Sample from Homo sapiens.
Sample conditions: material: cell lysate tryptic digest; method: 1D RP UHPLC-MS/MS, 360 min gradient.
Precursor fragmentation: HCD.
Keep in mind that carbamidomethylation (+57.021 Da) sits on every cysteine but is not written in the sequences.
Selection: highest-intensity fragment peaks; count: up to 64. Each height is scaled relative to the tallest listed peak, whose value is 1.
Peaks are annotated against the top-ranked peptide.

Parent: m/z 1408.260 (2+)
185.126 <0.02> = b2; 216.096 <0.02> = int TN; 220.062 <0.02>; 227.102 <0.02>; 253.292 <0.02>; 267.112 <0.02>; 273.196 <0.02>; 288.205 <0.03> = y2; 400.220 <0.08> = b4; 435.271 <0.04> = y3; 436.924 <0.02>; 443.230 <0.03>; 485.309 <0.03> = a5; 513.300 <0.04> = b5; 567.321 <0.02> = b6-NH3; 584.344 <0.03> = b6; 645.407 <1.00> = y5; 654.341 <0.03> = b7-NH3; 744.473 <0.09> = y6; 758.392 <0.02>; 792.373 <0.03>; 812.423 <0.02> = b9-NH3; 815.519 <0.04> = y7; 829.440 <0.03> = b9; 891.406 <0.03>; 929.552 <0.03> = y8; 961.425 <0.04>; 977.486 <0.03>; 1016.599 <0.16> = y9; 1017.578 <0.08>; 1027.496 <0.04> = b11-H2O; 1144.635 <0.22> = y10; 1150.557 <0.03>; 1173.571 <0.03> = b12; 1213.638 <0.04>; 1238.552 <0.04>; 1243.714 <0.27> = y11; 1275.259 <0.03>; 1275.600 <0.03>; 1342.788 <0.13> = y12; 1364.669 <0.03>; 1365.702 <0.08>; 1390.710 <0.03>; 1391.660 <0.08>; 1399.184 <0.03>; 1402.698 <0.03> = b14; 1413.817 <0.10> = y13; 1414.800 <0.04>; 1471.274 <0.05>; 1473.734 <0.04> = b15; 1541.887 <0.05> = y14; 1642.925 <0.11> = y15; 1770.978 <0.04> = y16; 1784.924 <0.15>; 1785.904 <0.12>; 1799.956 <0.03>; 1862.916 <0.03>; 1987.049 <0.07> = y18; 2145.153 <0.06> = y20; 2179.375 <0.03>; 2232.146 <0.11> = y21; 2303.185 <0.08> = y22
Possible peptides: {"ALTNIASGTSEQTQAVVQSNAVPLFLR": "99%"}
Mods: none
Share of listed intensity explained: 71%
Backbone bonds with an ion: 20 of 26
Protein's organism: Homo sapiens
Order not fixed by the main ion series: A1-L2, T3-N4, G8-T9, S10-E11, P23-L24, L26-R27